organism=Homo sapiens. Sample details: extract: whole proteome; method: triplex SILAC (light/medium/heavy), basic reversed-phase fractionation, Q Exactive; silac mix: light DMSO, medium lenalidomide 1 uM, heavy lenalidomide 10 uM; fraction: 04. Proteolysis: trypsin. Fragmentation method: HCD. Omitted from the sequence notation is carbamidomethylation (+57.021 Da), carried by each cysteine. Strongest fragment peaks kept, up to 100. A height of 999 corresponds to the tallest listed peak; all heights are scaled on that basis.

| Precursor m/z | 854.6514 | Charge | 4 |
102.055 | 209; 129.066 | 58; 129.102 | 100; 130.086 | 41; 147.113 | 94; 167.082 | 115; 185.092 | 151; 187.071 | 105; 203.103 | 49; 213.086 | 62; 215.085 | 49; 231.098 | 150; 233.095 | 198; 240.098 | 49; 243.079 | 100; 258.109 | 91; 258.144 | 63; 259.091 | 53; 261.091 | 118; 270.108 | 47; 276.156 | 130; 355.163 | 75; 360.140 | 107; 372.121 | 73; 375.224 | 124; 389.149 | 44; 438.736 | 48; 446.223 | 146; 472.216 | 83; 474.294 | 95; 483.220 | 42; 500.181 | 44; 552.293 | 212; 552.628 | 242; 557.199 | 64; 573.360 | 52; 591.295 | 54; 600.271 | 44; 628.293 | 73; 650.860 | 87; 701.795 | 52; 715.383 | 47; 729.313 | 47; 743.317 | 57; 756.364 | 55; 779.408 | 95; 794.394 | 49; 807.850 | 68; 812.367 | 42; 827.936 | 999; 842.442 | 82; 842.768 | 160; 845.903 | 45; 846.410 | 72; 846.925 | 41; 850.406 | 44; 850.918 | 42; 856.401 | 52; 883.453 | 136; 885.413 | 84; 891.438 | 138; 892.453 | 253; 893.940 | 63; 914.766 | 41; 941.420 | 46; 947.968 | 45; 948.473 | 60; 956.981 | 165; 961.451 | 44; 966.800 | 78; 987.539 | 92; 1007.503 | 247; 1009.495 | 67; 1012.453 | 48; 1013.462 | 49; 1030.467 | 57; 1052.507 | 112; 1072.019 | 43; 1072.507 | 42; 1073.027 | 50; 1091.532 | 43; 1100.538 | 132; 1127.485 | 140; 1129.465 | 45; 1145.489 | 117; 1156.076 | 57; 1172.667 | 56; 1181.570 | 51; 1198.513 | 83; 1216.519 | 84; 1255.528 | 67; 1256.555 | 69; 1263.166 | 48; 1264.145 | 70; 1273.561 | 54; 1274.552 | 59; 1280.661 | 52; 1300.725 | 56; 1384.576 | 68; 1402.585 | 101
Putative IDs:
1. EMEQGVREADAGETEEPGAEGAGKGEEVVVVEK, probability 0.99
PTMs: none
Chemical formula: C140H227N39O58S
Calculated mass: 3414.5733 Da
Bond coverage: 22 of 32
Protein: Apolipoprotein B receptor (APOBR, Q0VD83)
Residues: 223-255
Neutral mass: 3414.576 Da
Marked peaks: y1 +K at 147.113, y2 +E at 276.156, y3 +V at 375.224, y4 +V at 474.294, y5 +V at 573.360, y9 at 987.539, y11 +GK at 1172.667, y13 +GA at 1300.725, y13(2+) at 650.860, y14(2+) +E at 715.383, y16(2+) +GA at 779.408, y17(2+) +P at 827.936, y17(3+) at 552.293, y18(2+) +E at 892.453, y19(2+) +E at 956.981, y20(2+) +T at 1007.503, y21(2+) +E at 1072.019, y22(2+) +G at 1100.538, y27(3+) at 914.766, y29(3+) +GV at 966.800, y30(3+) +Q at 1009.495, y31(3+) +E at 1052.507, b2 +EM at 261.091, b9 at 1030.467, b10 +D at 1145.489, b11 +A at 1216.519, b12 +G at 1273.561, b13 +E at 1402.585, b13(2+) at 701.795, y1-H2O at 129.102, y1-NH3 at 130.086, y2-H2O at 258.144, y18-H2O(2+) at 883.453, y19-H2O(2+) at 947.968, y19-NH3(2+) at 948.473, y22-H2O(2+) at 1091.532, b2-H2O at 243.079, b3-H2O at 372.121, b4-H2O at 500.181, b5-H2O at 557.199, b7-H2O at 812.367, b8-H2O at 941.420, b9-H2O at 1012.453, b10-H2O at 1127.485, b11-H2O at 1198.513, b12-H2O at 1255.528, b13-H2O at 1384.576, b14-H2O(2+) at 743.317, b15-H2O(2+) at 807.850, a1 at 102.055, a2 at 233.095, parent-NH3(4+) at 850.406, int AG at 129.066, int AD at 187.071, int ET-CO at 203.103, int ET-H2O at 213.086, int ET at 231.098, int EQ-H2O at 240.098, int EQ at 258.109, int EE at 259.091, int EPGA at 355.163, int ETE at 360.140, int MEQ at 389.149, int READ at 472.216, int PGAEGA at 483.220, y17(3+) M+1 at 552.628, b9-H2O M+1 at 1013.462